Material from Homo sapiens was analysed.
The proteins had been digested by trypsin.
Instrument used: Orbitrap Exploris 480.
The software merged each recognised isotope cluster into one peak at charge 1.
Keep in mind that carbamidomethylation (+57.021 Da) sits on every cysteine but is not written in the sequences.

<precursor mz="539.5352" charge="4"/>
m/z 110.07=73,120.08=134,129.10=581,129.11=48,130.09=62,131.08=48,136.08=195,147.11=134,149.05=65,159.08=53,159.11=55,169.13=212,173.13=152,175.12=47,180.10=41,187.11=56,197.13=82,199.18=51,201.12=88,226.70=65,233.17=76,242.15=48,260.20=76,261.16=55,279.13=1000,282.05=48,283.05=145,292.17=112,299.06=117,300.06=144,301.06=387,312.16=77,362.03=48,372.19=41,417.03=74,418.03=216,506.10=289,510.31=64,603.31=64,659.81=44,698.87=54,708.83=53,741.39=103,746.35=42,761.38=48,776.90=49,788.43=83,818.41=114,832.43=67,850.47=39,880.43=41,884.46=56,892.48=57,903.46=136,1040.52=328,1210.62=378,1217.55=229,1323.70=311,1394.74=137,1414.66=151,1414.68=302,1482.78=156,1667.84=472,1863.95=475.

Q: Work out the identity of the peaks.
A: y1 +K (147.11), y2 +I (260.20), y6 (788.43), y7 +D (903.46), y8 +H (1040.52), y10 +GL (1210.62), y11 +L (1323.70), y12 +A (1394.74), y13^2 +S (741.39), y14^2 +A (776.90), y17 +PVD (1863.95), b2 +YK (292.17), b5 +PVD (603.31), b7 +AS (761.38), b8 +A (832.43), y1-H2O (129.10), y1-NH3 (130.09), b3-NH3 (372.19), int(ALG) (242.15), int(PVD) (312.16), immonium H (110.07), immonium Y (136.08)

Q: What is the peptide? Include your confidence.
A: YKPVDASALGLHDYHDIIK
How sure: confident, 99%

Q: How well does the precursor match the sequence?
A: Theoretical m/z = 539.5350, thus error = +0.3 ppm.

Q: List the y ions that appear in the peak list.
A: y1, y2, y6, y7, y8, y10, y11, y12, y13, y14 and y17.